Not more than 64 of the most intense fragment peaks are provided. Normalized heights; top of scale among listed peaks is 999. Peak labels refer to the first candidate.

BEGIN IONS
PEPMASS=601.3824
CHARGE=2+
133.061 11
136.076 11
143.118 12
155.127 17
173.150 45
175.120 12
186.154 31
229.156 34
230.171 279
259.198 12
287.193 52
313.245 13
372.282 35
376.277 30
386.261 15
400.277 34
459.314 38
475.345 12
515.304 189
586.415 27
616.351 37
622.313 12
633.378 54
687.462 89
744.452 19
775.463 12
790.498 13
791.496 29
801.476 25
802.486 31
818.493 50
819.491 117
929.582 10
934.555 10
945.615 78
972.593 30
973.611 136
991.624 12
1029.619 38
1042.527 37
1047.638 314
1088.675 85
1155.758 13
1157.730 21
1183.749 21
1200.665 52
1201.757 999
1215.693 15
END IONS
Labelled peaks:
* 229.156 = y2
* 586.415 = y3
* 687.462 = y4
* 802.486 = y5
* 287.193 = b1
* 400.277 = b2
* 515.304 = b3
* 616.351 = b4
* 973.611 = b5
* 259.198 = a1
* 372.282 = a2
* 945.615 = a5
* 1201.757 = precursor
* 230.171 = intact tag
Putative IDs:
- [+229.1629]-GIDTK[+229.1629]PL (prob. 98%)
Elemental formula: C49[13C]8H98N10[15N]2O15 | Theoretical neutral mass: 1200.7484 Da | Matched intensity: 62% | Cleavages seen: 5 of 6 | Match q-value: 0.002 | Termini: one end was not made by the enzyme | Stretches of unproven order: P6-L7

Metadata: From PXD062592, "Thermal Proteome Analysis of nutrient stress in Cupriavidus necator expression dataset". The sample comes from Cupriavidus necator H16. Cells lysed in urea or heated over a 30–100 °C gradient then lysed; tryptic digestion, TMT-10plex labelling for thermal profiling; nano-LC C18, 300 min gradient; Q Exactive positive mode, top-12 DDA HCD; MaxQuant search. The sample: strain: H16; material: cells. Cleaved with trypsin. Measured on Q Exactive. The software merged each recognised isotope cluster into one peak at charge 1.